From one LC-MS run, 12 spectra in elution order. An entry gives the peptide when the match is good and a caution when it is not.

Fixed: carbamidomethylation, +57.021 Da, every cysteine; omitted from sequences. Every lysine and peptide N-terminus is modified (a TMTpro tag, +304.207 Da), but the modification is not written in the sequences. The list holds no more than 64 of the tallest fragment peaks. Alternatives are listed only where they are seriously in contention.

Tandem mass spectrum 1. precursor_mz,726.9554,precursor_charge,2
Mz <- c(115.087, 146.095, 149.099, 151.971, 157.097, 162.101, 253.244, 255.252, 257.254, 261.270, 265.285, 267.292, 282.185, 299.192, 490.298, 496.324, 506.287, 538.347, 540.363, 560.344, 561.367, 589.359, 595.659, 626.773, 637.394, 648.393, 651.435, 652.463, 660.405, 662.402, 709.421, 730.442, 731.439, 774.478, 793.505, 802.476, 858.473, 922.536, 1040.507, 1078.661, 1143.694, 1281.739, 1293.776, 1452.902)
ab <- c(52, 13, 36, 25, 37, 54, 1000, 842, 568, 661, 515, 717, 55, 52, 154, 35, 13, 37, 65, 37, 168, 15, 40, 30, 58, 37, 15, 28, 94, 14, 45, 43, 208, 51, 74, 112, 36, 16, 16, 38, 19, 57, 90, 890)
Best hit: AGGVAAAISK
Certainty: 0.75
Lower-ranked matches: something else, probability 0.25
Peak annotations:
- 490.298: b3
- 538.347: y2
- 561.367: a4
- 589.359: b4
- 651.435: y3
- 660.405: b5
- 731.439: b6
- 774.478: a7
- 793.505: y5
- 802.476: b7
- 1452.902: p

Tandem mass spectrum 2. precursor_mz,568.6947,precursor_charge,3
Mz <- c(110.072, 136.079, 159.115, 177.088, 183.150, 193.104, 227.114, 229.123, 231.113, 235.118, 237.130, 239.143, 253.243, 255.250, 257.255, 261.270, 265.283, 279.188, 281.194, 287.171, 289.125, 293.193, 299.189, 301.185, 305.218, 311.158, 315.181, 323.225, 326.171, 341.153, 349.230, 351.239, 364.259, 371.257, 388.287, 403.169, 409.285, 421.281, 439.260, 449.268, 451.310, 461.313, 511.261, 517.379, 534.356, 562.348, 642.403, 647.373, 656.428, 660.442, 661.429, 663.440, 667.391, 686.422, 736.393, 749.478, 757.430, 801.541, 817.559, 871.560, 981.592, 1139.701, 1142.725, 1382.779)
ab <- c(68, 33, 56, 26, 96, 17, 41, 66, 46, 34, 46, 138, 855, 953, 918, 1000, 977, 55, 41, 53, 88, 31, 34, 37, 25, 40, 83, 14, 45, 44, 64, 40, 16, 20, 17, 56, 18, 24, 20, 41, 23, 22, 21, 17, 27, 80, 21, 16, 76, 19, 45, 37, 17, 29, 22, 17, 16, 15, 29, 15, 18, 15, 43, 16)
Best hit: not identified

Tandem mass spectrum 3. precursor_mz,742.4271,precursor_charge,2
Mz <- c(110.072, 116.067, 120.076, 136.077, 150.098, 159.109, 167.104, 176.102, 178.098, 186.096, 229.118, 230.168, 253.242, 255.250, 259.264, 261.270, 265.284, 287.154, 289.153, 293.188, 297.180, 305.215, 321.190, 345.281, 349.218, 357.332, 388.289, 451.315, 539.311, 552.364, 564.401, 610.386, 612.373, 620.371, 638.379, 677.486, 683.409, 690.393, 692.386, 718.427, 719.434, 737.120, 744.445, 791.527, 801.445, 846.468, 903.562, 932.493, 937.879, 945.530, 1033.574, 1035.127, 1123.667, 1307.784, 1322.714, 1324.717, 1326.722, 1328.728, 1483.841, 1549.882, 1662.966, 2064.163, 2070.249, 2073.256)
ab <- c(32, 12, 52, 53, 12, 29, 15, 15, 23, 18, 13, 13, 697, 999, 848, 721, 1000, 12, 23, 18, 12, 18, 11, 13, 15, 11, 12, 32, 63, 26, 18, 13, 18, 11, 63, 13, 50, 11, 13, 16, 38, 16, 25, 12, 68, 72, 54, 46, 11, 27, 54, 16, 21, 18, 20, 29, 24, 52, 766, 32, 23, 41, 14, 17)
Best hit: FSVYMTK
Certainty: 0.60
Lower-ranked matches: something else, probability 0.40
Peak annotations:
- 136.077: Imm-Y
- 305.215: whole tag
- 451.315: y1
- 539.311: b2
- 552.364: y2
- 610.386: a3
- 620.371: b3-H2O
- 638.379: b3
- 683.409: y3
- 801.445: b4
- 846.468: y4
- 932.493: b5
- 945.530: y5
- 1483.841: p

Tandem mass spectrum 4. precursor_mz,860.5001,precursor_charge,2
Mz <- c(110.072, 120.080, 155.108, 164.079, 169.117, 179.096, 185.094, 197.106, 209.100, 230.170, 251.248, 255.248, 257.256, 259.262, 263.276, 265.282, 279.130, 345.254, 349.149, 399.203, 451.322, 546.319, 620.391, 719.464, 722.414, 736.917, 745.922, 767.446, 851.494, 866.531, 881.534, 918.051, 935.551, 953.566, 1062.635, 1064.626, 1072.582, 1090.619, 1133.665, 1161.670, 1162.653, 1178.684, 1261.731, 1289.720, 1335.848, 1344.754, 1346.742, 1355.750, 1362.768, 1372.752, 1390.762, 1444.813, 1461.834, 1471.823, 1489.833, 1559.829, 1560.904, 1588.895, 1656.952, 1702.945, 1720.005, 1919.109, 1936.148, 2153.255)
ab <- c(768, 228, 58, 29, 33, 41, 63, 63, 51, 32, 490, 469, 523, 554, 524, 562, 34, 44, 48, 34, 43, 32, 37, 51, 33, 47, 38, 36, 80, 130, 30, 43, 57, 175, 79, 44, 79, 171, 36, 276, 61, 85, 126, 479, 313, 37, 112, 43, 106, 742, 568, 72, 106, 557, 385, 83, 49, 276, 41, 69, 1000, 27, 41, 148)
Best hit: ITTVFSHAQTVVL
Certainty: 0.99
Peak annotations:
- 110.072: Imm-H
- 120.080: Imm-F
- 620.391: b3
- 719.464: b4
- 736.917: b11-NH3++
- 767.446: y7
- 851.494: p-H2O++
- 866.531: b5
- 935.551: b6-H2O
- 953.566: b6
- 1090.619: b7
- 1133.665: a8
- 1161.670: b8
- 1261.731: a9
- 1289.720: b9
- 1362.768: a10
- 1372.752: b10-H2O
- 1390.762: b10
- 1461.834: a11
- 1471.823: b11-H2O
- 1489.833: b11
- 1560.904: a12
- 1588.895: b12
- 1720.005: p

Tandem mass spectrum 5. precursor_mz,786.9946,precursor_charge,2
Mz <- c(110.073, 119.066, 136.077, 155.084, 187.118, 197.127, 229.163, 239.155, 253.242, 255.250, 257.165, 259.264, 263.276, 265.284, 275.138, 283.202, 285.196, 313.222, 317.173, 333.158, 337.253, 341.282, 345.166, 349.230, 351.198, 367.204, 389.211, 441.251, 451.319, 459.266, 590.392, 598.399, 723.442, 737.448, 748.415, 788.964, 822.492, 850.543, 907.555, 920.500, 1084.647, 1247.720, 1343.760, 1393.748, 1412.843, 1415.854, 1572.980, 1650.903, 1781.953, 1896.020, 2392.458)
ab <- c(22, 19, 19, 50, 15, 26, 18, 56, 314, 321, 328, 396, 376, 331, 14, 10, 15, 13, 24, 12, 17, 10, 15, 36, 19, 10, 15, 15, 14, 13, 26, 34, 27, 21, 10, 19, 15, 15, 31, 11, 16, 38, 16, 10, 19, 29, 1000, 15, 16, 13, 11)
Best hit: ALTFLGPPVVVR
Certainty: 0.55
Lower-ranked matches: something else, probability 0.45
Peak annotations:
- 257.165: y2-NH3
- 590.392: b3
- 723.442: y7
- 737.448: b4
- 850.543: b5
- 907.555: b6
- 1084.647: y10
- 1572.980: p

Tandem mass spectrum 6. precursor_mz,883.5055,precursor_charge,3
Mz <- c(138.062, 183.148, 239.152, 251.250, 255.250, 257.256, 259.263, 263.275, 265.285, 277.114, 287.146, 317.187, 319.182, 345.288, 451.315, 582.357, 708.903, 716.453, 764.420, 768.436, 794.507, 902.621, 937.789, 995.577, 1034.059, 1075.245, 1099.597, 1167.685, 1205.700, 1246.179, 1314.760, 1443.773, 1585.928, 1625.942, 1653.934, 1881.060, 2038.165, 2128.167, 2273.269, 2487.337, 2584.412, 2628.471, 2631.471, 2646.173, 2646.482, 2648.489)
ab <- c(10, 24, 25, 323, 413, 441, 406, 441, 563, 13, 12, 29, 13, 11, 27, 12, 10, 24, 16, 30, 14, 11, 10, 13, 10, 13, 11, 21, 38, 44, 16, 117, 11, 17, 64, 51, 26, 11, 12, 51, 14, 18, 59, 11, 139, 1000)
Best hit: ATEKEFEPLLNWMK
Certainty: 0.90
Peak annotations:
- 451.315: y1
- 582.357: y2
- 768.436: y3
- 995.577: y5
- 1034.059: b12++
- 1099.597: b13++
- 1167.685: b5
- 1205.700: y7
- 1314.760: b6
- 1443.773: b7
- 1625.942: a9
- 1653.934: b9
- 1881.060: b11
- 2273.269: y13
- 2648.489: p

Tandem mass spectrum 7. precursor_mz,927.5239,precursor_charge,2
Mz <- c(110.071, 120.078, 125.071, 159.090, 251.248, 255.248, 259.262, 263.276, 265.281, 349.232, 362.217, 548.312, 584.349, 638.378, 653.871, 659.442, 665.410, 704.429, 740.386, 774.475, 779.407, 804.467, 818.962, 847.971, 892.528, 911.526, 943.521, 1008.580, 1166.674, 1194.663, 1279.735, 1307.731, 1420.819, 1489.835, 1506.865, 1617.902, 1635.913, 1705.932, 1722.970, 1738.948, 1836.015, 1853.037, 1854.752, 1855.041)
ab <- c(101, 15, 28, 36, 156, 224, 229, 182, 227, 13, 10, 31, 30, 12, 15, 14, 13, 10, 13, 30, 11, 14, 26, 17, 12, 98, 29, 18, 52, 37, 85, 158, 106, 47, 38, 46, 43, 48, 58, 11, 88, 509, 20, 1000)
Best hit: LLQDHPWLLSQSL
Certainty: 0.99
Peak annotations:
- 110.071: Imm-H
- 159.090: Imm-W
- 659.442: b3
- 774.475: b4
- 911.526: b5
- 943.521: y8
- 1008.580: b6
- 1194.663: b7
- 1307.731: b8
- 1420.819: b9
- 1489.835: b10-H2O
- 1617.902: b11-H2O
- 1635.913: b11
- 1705.932: b12-NH3
- 1722.970: b12

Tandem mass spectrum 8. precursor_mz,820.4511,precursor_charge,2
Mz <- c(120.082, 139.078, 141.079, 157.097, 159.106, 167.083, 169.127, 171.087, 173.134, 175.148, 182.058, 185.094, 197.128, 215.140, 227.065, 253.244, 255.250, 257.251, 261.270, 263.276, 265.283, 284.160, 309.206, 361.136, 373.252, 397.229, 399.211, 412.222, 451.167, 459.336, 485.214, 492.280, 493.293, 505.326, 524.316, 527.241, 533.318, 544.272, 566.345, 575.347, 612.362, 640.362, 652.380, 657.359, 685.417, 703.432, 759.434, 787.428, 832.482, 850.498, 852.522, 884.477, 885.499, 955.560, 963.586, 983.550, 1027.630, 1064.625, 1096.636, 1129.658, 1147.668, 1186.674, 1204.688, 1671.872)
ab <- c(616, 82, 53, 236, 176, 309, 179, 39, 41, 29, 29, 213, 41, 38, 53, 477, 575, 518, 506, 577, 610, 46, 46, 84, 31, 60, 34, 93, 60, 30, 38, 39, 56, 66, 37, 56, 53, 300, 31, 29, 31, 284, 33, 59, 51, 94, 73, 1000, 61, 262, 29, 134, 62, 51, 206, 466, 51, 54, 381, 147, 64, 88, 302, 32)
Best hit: STFFPVLPSVQN
Certainty: 0.98
Peak annotations:
- 120.082: Imm-F
- 284.160: internal PSV
- 493.293: b2
- 527.241: y5-NH3
- 544.272: y5
- 612.362: a3
- 640.362: b3
- 657.359: y6
- 759.434: a4
- 787.428: b4
- 884.477: b5
- 955.560: a6
- 983.550: b6
- 1096.636: b7

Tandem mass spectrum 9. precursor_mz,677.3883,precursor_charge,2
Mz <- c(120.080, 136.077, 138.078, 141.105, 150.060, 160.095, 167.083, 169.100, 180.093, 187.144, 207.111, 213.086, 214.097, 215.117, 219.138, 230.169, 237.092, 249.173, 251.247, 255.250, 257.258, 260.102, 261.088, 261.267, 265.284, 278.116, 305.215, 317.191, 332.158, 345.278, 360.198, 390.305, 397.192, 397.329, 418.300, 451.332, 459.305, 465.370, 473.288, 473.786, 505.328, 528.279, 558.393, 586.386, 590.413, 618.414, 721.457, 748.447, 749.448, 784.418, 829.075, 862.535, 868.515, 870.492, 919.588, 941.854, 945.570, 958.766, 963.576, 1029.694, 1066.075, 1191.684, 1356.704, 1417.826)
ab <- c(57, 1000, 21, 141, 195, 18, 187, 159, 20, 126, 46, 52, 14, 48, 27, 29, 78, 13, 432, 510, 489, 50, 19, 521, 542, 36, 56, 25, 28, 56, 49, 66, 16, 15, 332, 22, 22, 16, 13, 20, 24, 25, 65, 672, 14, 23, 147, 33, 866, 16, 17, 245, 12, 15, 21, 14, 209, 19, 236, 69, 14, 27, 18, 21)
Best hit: LPAYLTIQM
Certainty: 0.99
Peak annotations:
- 136.077: Imm-Y
- 150.060: y1
- 261.088: y2-NH3
- 278.116: y2
- 305.215: whole tag
- 332.158: internal PAY
- 390.305: a1
- 418.300: b1
- 558.393: a3
- 586.386: b3
- 721.457: a4
- 749.448: b4
- 862.535: b5
- 945.570: b6-H2O
- 963.576: b6

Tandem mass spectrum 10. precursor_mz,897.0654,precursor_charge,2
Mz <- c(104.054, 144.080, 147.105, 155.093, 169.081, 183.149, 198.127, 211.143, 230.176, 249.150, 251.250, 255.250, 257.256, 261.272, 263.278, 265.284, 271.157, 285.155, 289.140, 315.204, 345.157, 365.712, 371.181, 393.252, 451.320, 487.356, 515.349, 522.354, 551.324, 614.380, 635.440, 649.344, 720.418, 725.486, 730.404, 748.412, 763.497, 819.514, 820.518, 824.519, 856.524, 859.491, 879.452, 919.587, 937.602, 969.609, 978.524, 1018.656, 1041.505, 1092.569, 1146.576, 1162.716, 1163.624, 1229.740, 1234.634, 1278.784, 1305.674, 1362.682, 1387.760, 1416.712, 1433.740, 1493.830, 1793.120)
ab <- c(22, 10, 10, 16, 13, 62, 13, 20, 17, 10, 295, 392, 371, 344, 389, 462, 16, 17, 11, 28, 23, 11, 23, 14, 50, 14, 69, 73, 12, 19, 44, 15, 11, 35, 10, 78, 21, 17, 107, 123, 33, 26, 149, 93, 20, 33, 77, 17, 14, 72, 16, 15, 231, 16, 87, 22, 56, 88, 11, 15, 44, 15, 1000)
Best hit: PLPIMLPIYK
Certainty: 0.80
Lower-ranked matches: something else, probability 0.20
Peak annotations:
- 104.054: Imm-M
- 451.320: y1
- 487.356: a2
- 515.349: b2
- 614.380: y2
- 725.486: b4
- 824.519: y4
- 856.524: b5
- 937.602: y5
- 969.609: b6
- 1278.784: y8
- 1793.120: p

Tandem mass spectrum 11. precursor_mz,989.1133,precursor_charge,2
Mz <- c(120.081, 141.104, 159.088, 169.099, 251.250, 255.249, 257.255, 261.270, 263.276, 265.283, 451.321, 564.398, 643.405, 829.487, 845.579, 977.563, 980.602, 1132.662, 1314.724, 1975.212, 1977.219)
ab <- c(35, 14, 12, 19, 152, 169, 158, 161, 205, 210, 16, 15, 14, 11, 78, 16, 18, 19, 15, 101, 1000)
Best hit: PLQWFGVPAILK
Certainty: 0.90
Peak annotations:
- 120.081: Imm-F
- 451.321: y1
- 564.398: y2
- 643.405: b3
- 829.487: b4
- 845.579: y5
- 980.602: p-NH3++
- 1132.662: b7
- 1977.219: p

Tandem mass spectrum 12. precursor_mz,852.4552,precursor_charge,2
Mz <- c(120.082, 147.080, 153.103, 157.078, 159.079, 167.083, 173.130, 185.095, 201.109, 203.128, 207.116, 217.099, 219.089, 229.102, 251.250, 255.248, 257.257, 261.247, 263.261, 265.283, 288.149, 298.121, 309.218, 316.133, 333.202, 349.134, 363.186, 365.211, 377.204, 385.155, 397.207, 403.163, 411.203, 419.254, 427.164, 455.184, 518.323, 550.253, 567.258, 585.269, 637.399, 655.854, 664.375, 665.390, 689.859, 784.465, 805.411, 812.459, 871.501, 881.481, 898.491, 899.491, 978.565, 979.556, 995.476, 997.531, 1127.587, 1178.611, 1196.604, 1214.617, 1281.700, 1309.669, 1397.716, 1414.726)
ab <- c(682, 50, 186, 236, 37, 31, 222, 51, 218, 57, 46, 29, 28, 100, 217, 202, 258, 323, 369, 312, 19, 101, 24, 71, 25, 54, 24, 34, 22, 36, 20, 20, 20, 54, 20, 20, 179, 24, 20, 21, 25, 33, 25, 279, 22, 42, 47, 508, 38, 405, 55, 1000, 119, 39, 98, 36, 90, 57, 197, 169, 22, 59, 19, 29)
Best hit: NVFFSPMSISSAL
Certainty: 0.99
Peak annotations:
- 120.082: Imm-F
- 298.121: internal SPM-H2O
- 316.133: internal SPM
- 377.204: y4
- 403.163: internal SPMS
- 419.254: b1
- 518.323: b2
- 637.399: a3
- 665.390: b3
- 784.465: a4
- 805.411: y8
- 812.459: b4
- 871.501: a5
- 881.481: b5-H2O
- 899.491: b5
- 1127.587: b7
- 1196.604: b8-H2O
- 1214.617: b8
- 1309.669: b9-H2O
- 1397.716: b10-NH3
- 1414.726: b10

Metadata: The specimen is from Cricetulus griseus. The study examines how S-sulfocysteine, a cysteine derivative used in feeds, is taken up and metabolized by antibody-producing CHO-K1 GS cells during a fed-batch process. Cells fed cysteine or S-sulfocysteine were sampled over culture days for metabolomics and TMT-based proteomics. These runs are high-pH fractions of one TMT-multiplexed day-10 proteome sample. Conditions of this sample: run type: fraction series; strain: CHO-K1 GS; material: cells; extract: tryptic peptides, high pH reversed-phase fraction; fraction: fraction 4. Protease used: trypsin. Data acquired on timsTOF Pro.